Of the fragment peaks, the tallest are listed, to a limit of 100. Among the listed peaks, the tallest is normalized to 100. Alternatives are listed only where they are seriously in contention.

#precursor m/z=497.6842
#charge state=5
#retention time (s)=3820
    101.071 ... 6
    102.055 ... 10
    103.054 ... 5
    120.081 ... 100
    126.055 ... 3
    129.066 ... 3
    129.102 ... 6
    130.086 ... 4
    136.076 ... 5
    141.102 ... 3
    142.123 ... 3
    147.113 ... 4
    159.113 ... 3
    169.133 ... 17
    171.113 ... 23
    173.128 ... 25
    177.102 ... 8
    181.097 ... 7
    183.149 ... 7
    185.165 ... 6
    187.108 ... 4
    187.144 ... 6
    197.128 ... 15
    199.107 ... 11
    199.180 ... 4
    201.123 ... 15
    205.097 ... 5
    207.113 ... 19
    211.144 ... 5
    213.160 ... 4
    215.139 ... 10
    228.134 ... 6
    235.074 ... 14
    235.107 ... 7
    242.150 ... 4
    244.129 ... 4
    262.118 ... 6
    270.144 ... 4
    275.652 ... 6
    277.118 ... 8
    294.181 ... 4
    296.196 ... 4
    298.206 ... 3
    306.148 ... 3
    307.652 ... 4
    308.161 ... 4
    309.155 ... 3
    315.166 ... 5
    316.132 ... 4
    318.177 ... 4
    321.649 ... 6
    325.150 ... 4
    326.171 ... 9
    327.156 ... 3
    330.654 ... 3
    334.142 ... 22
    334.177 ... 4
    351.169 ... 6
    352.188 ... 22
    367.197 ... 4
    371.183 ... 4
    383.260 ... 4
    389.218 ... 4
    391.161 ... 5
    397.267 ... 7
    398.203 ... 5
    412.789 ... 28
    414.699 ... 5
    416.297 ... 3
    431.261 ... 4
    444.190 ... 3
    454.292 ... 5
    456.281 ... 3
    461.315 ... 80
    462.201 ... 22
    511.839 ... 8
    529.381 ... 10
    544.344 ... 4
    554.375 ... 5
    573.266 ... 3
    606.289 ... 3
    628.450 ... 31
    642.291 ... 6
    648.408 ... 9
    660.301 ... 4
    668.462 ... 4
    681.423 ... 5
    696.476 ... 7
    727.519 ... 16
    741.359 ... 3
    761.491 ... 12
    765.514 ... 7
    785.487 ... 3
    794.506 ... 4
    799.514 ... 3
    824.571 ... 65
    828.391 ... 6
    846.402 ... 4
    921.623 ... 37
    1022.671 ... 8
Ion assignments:
147.113	y1+
416.297	y3+
529.381	y4+
628.450	y5+
727.519	y6+
824.571	y7+
412.789	y7++
921.623	y8+
461.315	y8++
1022.671	y9+
511.839	y9++
235.074	b2+
334.142	b3+
462.201	b4+
660.301	b6+
846.402	b8+
129.102	y1-H2O+
130.086	y1-NH3+
270.144	b3-CH4SO+
316.132	b3-H2O+
398.203	b4-CH4SO+
444.190	b4-H2O+
642.291	b6-H2O+
741.359	b7-H2O+
828.391	b8-H2O+
306.148	a3+
159.113	int(SV-CO)
169.133	int(PV-CO)
171.113	int(LG)
173.128	int(TV-CO)
177.102	int(GF-CO)
181.097	int(PT-H2O)
185.165	int(VL-CO)
187.108	int(SV)
187.144	int(IT-CO)
197.128	int(PV)
199.107	int(PT)
201.123	int(TV)
205.097	int(GF)
213.160	int(VL)
215.139	int(IT)
228.134	int(VQ)
262.118	int(GGF)
277.118	int(FE)
294.181	int(PPV)
296.196	int(PVV)
315.166	int(SVQ)
391.161	int(GGFE)
101.071	immonium Q
102.055	immonium E
120.081	immonium F
ID: M(+15.99)SVQPTVSLGGFEITPPVVLRLK (confident)
PTMs: oxidation on M1; Theoretical neutral mass: 2483.3822 Da; Precursor mass error: +1.0 ppm; Matched intensity: 73%; Protein's organism: Homo sapiens; Order taken from the database: M1-S2, P5-T6, V7-S8, L9-I14, R21-L22

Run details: The biological source of the sample is Homo sapiens. Proteins were subjected to digestion with trypsin. MS2 fragmentation method: HCD.